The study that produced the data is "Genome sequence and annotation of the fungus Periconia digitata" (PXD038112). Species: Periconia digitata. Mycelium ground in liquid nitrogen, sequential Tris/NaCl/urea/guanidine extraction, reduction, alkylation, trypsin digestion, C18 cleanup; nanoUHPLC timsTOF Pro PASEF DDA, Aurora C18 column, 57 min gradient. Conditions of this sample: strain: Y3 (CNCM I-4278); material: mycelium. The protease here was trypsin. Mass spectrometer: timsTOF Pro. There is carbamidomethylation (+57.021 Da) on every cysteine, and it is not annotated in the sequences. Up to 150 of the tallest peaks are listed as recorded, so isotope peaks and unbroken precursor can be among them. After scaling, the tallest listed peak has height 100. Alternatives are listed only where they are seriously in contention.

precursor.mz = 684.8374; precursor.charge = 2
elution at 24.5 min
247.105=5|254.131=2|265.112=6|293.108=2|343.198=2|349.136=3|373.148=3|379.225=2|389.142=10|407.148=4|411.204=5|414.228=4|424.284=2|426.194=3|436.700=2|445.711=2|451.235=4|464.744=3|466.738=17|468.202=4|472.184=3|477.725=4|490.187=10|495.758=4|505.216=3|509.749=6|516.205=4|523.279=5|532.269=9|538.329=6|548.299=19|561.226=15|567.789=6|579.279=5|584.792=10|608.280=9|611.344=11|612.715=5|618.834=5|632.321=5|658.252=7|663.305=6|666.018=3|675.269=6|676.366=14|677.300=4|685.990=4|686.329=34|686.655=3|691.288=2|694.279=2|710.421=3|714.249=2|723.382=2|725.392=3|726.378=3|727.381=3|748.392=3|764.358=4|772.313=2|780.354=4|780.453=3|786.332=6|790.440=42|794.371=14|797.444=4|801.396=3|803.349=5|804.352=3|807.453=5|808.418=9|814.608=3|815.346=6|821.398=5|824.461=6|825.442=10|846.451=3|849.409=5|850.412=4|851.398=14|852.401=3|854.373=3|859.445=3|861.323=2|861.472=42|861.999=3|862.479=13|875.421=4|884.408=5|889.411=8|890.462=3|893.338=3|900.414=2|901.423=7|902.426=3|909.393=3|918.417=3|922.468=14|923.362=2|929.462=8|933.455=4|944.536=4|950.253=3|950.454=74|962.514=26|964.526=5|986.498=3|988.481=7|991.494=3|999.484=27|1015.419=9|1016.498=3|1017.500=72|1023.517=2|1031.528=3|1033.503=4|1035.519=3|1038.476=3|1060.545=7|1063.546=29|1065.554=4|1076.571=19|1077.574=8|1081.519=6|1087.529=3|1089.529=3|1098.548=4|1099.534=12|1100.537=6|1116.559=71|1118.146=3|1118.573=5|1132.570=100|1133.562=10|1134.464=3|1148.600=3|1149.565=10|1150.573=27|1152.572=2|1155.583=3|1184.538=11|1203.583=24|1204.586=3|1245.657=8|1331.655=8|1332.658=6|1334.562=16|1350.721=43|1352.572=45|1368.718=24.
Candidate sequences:
1) EYNTANKPVVSF (99%)
Formula: C62H93N15O20 | Calculated mass: 1367.6721 Da | Mass error: -8.7 ppm | Share of listed intensity explained: 32% | Measured neutral mass: 1367.660 Da
Peak assignments:
a2: 265.112
b2: 293.108
b3-H2O: 389.142
b3: 407.148
int KPVV: 424.284
b4-H2O: 490.187
y5: 548.299
b5-H2O: 561.226
b6-H2O: 675.269
y7: 790.440
b7-H2O: 803.349
b7-H2O iso1: 804.352
y8: 861.472
y8 iso1: 862.479
b8-H2O: 900.414
b8: 918.417
y9: 962.514
b9-H2O: 999.484
b9: 1017.500
y10: 1076.571
y10 iso1: 1077.574
b10-H2O: 1098.548
b10-NH3: 1099.534
b10-NH3 iso1: 1100.537
b10: 1116.559
b11: 1203.583
b11 iso1: 1204.586